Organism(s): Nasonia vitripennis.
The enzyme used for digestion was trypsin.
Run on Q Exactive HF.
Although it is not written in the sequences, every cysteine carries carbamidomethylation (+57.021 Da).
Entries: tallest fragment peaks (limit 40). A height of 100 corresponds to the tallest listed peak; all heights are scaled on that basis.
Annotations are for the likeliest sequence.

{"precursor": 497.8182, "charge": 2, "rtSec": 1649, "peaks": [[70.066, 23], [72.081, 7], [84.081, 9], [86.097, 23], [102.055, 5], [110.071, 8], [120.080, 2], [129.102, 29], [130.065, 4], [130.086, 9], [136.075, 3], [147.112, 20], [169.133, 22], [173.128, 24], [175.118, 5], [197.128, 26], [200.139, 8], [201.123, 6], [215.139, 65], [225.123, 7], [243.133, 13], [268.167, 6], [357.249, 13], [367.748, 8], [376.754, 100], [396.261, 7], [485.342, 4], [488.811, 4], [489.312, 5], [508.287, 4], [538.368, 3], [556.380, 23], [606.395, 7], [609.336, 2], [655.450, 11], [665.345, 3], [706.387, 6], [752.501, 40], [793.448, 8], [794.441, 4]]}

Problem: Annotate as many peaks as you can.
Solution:
  147.112 y1 +K
  357.249 y3 +PI
  485.342 y4 +K
  556.380 y5 +A
  655.450 y6 +V
  752.501 y7 +P
  376.754 y7^2
  243.133 b2 +EL
  129.102 y1-18
  130.086 y1-17
  225.123 b2-18
  102.055 a1
  215.139 a2
  488.811 precursor-18^2
  169.133 int. PV-28
  197.128 int. PV
  200.139 int. AK
  268.167 int. PVA
  396.261 int. PVAK
  606.395 int. PVAKPI
  70.066 immonium P
  72.081 immonium V
  84.081 immonium K-17
  86.097 immonium L/I
  489.312 precursor-18^2 iso1

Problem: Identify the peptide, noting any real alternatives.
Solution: ELPVAKPIK
ID confidence: firm

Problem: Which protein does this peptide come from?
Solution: Cytoplasmic aconitate hydratase (A0A7M7TAC9), residues 658 to 666.

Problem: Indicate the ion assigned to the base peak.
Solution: At m/z 376.754 the ion is y7^2, which denotes the last 7 residues (PVAKPIK), charge 2+.

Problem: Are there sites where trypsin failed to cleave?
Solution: No site was missed.